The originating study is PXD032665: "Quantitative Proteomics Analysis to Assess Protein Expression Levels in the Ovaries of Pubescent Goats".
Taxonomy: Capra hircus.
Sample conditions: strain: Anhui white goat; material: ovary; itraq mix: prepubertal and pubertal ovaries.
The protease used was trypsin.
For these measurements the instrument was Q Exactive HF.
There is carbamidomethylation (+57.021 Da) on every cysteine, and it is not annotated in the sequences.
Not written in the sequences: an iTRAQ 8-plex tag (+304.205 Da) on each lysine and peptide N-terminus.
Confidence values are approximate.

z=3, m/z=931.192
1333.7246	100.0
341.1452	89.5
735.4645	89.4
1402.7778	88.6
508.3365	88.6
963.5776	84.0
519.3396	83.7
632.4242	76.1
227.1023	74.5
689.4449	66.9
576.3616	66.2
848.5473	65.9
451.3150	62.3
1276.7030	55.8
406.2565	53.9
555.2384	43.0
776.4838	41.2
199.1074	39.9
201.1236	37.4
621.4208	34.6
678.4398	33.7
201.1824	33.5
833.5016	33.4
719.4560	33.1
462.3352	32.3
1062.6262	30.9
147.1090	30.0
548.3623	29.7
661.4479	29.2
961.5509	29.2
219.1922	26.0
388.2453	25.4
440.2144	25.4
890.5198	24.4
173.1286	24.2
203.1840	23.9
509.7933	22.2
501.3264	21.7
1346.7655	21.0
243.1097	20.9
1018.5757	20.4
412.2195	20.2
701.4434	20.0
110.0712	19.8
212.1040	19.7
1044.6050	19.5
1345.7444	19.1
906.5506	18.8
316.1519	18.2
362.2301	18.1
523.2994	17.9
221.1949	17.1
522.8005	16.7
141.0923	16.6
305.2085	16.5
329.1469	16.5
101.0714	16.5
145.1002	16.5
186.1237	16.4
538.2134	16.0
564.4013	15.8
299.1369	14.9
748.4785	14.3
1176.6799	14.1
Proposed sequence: not identified
Neutral mass: 2790.554 Da